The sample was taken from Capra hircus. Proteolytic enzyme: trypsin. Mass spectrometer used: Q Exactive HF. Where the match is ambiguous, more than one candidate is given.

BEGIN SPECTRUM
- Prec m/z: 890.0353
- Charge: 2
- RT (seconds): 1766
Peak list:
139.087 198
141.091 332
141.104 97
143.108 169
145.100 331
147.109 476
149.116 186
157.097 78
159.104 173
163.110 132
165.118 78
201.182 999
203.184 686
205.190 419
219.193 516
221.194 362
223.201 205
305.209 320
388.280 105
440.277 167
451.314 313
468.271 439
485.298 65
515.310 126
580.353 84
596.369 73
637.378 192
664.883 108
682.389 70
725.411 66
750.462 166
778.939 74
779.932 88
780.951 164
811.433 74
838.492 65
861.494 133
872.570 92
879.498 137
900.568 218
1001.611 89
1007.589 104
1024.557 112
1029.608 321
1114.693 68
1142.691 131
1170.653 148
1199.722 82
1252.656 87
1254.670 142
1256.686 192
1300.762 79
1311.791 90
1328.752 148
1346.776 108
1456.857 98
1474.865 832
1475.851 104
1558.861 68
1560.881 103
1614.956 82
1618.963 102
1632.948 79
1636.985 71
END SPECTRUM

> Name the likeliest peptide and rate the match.
#1 (itraq8)-YK(itraq8)ELGEK(itraq8) (secure, 99%)

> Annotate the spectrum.
ion	m/z
cleaved tag	305.209
a1	440.277
y1	451.314
b1	468.271
y2	580.353
y3	637.378
b6++	664.883
y4	750.462
y5-H2O	861.494
a2	872.570
y5	879.498
b2	900.568
a3	1001.611
b3	1029.608
a4	1114.693
b4	1142.691
b5	1199.722
a6	1300.762
y6	1311.791
b6	1328.752

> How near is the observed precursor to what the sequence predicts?
Computed m/z 890.0426, giving -8.2 ppm error.

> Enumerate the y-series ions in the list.
y1, y2, y3, y4, y5 and y6.

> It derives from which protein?
Protein disulfide-isomerase (A0A8C2RAB3), residues 416 to 422; it is shared, with other genes numbering 2.

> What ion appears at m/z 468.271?
That peak, m/z 468.271, is b1: the first residue (Y), charge 1+.